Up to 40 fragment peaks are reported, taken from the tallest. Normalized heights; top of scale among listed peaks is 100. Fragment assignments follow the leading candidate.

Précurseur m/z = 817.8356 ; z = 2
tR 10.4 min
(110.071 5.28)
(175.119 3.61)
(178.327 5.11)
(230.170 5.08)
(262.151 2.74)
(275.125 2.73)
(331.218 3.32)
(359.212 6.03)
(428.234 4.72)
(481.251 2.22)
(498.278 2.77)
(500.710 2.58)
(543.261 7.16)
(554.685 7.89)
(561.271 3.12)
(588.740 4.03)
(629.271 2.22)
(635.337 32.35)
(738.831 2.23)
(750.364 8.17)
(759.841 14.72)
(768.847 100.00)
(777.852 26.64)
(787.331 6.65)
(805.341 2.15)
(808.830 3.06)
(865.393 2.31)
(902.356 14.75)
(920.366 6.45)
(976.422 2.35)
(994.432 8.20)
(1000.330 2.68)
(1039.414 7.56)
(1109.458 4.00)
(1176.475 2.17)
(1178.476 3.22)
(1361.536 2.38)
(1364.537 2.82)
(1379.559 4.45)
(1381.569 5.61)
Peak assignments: imm H 110.071; y1 175.119; intact tag 230.170; y2 262.151; int. HH 275.125; a1 331.218; b1 359.212; b2-98 428.234; y4-17 481.251; y4 498.278; b3-98 543.261; b8-98^2+ 588.740; y5 635.337; y6 750.364; prec-98^2+ 768.847; b5-98 787.331; prec-18^2+ 808.830; y7 865.393; b6-98 902.356; y8-18 976.422; y8 994.432; b6 1000.330; b7-98 1039.414; y9 1109.458; b8-98 1176.475; y10-98 1178.476
Candidates:
1. [TMT6plex]-ES[Phospho]DEDDHHVSR, probability 99%
Mods: a TMT 6/10/11-plex tag on the N-terminus and phosphorylation on S2
Chemical formula: C59[13C]4H97N19[15N]O29P
Calculated monoisotopic mass: 1633.6572 Da
Bonds covered: 9 of 10
Source protein: Histidine-rich calcium-binding protein (Hrc, Q9WVE4)
Position in protein: 323-333
Protein's organism: Mus musculus
Specificity: one end was not made by the enzyme

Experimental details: Derived from Mus musculus. Recorded for this sample: strain: C57BL/6J; material: quadriceps muscle; extract: TiO2 phosphopeptide enrichment (acetyl-lysine flow-through); sex: female; mixed groups: young, aged, aged + Corylin, pooled reference. Proteins were proteolysed with trypsin. Analysis was carried out on Orbitrap Fusion Lumos.